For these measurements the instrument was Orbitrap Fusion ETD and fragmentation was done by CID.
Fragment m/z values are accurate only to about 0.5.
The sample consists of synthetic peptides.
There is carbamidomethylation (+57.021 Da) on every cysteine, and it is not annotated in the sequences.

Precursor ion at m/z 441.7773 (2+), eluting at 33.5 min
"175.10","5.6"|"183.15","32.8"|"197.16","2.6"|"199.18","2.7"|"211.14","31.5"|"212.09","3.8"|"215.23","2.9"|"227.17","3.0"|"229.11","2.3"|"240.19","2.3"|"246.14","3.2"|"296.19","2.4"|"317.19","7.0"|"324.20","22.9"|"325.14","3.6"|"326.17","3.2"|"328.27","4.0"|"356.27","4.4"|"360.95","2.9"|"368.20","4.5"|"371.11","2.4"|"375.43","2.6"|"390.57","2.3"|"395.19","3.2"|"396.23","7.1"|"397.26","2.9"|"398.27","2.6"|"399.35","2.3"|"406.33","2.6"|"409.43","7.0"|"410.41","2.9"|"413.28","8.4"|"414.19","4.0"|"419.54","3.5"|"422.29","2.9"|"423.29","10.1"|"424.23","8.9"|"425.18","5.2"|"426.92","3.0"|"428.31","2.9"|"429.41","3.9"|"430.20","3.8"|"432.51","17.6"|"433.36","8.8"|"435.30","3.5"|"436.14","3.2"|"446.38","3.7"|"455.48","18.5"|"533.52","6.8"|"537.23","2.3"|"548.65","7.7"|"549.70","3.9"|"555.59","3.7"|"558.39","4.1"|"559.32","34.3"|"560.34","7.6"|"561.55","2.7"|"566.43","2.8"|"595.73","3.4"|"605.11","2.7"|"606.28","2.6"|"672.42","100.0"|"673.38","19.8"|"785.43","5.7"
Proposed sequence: PILIEAAR
Match confidence: 99%
PTMs: none
Mass error: +7.5 ppm
Share of listed intensity explained: 59%
Measured neutral mass: 881.540 Da
Cleavage: one end was not made by the enzyme
Order taken from the database: I4-E5
Peak annotations:
mz,ion
175.10,y1+
183.15,a2+
211.14,b2+
229.11,y2-NH3+
246.14,y2+
296.19,a3+
317.19,y3+
324.20,b3+
428.31,y4-H2O+
432.51,precursor-H2O++
559.32,y5+
560.34,y5+ iso1
566.43,b5+
672.42,y6+
673.38,y6+ iso1
785.43,y7+